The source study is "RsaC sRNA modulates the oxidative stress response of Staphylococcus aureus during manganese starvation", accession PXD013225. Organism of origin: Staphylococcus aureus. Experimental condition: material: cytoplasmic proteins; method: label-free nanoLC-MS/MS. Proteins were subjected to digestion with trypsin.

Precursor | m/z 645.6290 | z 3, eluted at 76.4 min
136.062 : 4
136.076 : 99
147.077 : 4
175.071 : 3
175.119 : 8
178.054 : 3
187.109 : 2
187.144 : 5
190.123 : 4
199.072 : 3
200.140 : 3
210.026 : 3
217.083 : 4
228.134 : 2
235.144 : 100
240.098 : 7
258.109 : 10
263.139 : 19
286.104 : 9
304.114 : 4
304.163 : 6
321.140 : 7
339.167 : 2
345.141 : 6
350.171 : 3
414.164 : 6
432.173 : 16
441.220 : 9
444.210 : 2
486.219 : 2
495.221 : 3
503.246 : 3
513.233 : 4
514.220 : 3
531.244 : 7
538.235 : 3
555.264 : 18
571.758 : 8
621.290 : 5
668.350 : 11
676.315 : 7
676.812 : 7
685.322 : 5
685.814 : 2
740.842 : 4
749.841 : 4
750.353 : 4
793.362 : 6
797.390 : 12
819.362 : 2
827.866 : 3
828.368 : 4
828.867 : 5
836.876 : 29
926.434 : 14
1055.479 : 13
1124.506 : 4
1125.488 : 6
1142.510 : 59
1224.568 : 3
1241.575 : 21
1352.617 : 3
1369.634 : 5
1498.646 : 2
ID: YVSSEQVSEEEINHER (high, 99%)
Mods: none
Formula: C80H123N23O33
Calculated mass: 1933.8654 Da
Mass error: -0.1 ppm
Explained intensity: 89%
Backbone bonds with an ion: 14 of 15
Taxon: Staphylococcus aureus
Neutral mass: 1933.865 Da
Stretches of unproven order: Y1-V2
Labelled peaks: 235.144 a2 | 136.076 immonium Y | 1142.510 y9 | 836.876 y14^2+ | 1241.575 y10 | 263.139 b2 | 555.264 y4 | 432.173 SSEQ internal | 926.434 y7 | 1055.479 y8 | 797.390 y6 | 668.350 y5 | 258.109 EQ internal | 286.104 SSE-18 internal | 441.220 y3 | 175.119 y1 | 571.758 y9^2+ | 240.098 EQ-18 internal | 676.812 y11-17^2+ | 676.315 y11-18^2+ | 304.163 y2 | 1125.488 y9-17 | 345.141 SEQ internal | 1369.634 y11 | 828.867 y14-17^2+ M+1 | 621.290 y10^2+ | 685.322 y11^2+ | 147.077 SS-28 internal | 304.114 SSE internal | 749.841 y12^2+ | 217.083 SE internal | 1124.506 y9-18 | 740.842 y12-18^2+ | 828.368 y14-17^2+ | 1352.617 y11-17 | 175.071 SS internal | 538.235 y4-17 | 200.140 QV-28 internal | 199.072 SE-18 internal | 350.171 b3 | 827.866 y14-18^2+ | 444.210 SEQV internal | 228.134 QV internal | 187.109 VS internal | 486.219 EEIN internal